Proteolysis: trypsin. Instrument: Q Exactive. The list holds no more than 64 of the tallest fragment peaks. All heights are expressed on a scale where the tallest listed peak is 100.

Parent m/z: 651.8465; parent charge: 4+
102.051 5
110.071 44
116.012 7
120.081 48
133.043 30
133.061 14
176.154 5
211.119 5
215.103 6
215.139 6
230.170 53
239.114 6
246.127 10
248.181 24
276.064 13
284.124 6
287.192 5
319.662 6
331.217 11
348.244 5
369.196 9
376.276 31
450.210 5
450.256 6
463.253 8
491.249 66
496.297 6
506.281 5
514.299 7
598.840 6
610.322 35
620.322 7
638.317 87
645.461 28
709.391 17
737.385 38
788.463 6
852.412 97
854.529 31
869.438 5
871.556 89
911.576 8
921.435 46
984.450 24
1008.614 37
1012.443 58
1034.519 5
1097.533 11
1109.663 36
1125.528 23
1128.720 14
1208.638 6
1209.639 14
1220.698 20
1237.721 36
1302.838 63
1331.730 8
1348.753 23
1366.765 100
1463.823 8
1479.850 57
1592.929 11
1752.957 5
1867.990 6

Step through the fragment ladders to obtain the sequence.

Precursor record: m/z 651.8465 | charge 4+ | neutral mass 2603.357 Da.

The y ladder begins at 19.018 (water plus a proton) and is read from the C-terminus:
y1 376.276: +357.258 = K(+229.16)
y3 645.461: +269.185 = a gap (could be L/I + R, in either order)
y5 871.556: +226.095 = a gap (could be E + P, in either order)
y6 1008.614: +137.058 = H
y7 1109.663: +101.049 = T
y8 1237.721: +128.058 = Q
y9 1366.765: +129.044 = E
y10 1479.850: +113.085 = L/I
y11 1592.929: +113.079 = L/I
y12 1752.957: +160.028 = C(+57.02)
y13 1867.990: +115.033 = D
Difference between MH+ and the last y ion: 736.37 = a gap of unknown composition

Series: b; read from: N-terminus; start: a proton (1.007):
b1 331.217: +330.210 = T with the terminal +229.16
b2 491.249: +160.032 = C(+57.02)
b3 638.317: +147.068 = F
b4 737.385: +99.068 = V
b5 852.412: +115.027 = D
b6 1012.443: +160.031 = C(+57.02)
b7 1125.528: +113.085 = L/I

Sequence with mass gaps: (tmt)-TC(cam)FVDC(cam)LLEQTH[gap 226.095][gap 269.185]K(tmt). Each L may be isoleucine.

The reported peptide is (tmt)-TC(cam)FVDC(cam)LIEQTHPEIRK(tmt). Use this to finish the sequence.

Gap 226.095 -> PE (226.095)
Gap 269.185 -> IR (269.185)
Whole peptide: calculated 2603.361 Da, measured 2603.357.

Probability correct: 0.99
Matched peaks:
y1: 376.276
y3: 645.461
y5: 871.556
y6: 1008.614
y7: 1109.663
y8: 1237.721
y9: 1366.765
y10: 1479.850
y11: 1592.929
y12: 1752.957
y13: 1867.990
b1: 331.217
b2: 491.249
b3: 638.317
b4: 737.385
b5: 852.412
b6: 1012.443
b7: 1125.528
y5-NH3: 854.529
y6-NH3(2+): 496.297
y8-NH3: 1220.698
y9-H2O: 1348.753
y11-NH3(2+): 788.463
a2: 463.253
a3: 610.322
a4: 709.391
a6: 984.450
a7: 1097.533
int TH-CO: 211.119
int VD: 215.103
int TH: 239.114
int DC(cam): 276.064
imm(H): 110.071
imm(F): 120.081
imm(C(cam)): 133.043
whole tag: 230.170